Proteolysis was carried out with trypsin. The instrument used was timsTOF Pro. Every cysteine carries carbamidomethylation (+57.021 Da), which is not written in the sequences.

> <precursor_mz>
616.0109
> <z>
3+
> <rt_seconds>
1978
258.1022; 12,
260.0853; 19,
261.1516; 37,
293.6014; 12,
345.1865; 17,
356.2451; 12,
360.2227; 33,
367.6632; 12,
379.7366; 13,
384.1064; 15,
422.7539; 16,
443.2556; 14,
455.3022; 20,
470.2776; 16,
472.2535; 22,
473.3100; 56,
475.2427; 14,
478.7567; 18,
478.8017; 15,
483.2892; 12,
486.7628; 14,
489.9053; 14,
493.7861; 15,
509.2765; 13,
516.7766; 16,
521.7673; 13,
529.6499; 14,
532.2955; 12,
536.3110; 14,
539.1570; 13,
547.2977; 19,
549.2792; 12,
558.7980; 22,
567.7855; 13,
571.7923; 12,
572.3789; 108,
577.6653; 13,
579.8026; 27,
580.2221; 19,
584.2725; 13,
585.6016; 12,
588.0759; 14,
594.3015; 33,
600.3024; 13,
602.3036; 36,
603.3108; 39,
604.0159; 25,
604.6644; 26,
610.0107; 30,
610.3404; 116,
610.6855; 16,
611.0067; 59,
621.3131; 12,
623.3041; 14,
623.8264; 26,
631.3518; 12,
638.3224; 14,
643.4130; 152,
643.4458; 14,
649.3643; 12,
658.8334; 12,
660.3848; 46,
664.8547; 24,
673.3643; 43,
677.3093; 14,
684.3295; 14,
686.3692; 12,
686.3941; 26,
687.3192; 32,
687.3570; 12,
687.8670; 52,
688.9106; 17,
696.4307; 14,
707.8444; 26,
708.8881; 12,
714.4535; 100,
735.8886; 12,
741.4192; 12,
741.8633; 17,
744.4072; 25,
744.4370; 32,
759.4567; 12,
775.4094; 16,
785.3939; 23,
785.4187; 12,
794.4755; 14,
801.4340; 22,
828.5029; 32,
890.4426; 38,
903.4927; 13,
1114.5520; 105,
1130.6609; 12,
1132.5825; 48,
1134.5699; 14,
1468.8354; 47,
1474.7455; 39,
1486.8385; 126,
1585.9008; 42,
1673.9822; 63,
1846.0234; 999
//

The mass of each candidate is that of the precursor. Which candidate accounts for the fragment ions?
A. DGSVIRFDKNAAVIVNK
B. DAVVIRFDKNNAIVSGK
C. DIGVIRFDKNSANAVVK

The answer is DGSVIRFDKNAAVIVNK, option A.

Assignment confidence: very high, 99%
Fragment matches: 260.0853 [b3], 261.1516 [y2], 360.2227 [y3], 470.2776 [y9-NH3++], 473.3100 [y4], 478.8017 [y9++], 529.6499 [y14+++], 536.3110 [y10++], 547.2977 [int RFDK], 572.3789 [y5], 577.6653 [y16+++], 602.3036 [b11++], 610.0107 [parent-H2O+++], 610.3404 [parent-NH3+++], 643.4130 [y6], 687.3570 [b13++], 714.4535 [y7], 744.4370 [y13++], 775.4094 [b7], 828.5029 [y8], 890.4426 [b8], 1114.5520 [b10-H2O], 1132.5825 [b10], 1585.9008 [b15], 1673.9822 [y15], 1846.0234 [parent]